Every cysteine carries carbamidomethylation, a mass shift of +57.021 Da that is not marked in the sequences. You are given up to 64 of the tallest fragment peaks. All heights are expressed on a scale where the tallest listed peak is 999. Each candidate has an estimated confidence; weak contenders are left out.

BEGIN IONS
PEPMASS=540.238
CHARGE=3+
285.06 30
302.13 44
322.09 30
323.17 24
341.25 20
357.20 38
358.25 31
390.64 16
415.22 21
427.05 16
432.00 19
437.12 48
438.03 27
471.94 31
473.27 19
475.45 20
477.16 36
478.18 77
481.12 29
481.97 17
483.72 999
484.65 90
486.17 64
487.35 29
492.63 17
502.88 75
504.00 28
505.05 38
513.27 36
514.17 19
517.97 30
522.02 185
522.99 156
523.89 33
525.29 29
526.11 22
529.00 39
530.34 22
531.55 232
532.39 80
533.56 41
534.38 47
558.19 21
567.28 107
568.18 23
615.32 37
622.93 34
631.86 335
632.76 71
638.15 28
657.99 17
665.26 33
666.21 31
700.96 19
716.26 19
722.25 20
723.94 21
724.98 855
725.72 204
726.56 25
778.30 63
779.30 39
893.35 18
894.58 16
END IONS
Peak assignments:
ion	m/z
b3	357.20
y11+++	483.72
b4	486.17
y8++	502.88
y9++	567.28
b5	615.32
y10++	631.86
y11++	724.98
Rank 1: GLWEEMDDTHMVR
Confidence in the match: almost certain, 99%
Chemical formula: C68H103N19O23S2
Calculated mass: 1617.6916 Da
Bonds covered: 4 of 12
Order taken from the database: G1-L2, M6-R13

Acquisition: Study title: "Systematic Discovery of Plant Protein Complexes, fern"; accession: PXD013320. The biological material was derived from Ceratopteris richardii. The sample: run type: fraction series; material: frond extract; extract: native extract, size exclusion chromatography. The digest was prepared with trypsin. MS instrument: Orbitrap Fusion. Low-resolution MS/MS; allow 0.5 m/z on fragment masses.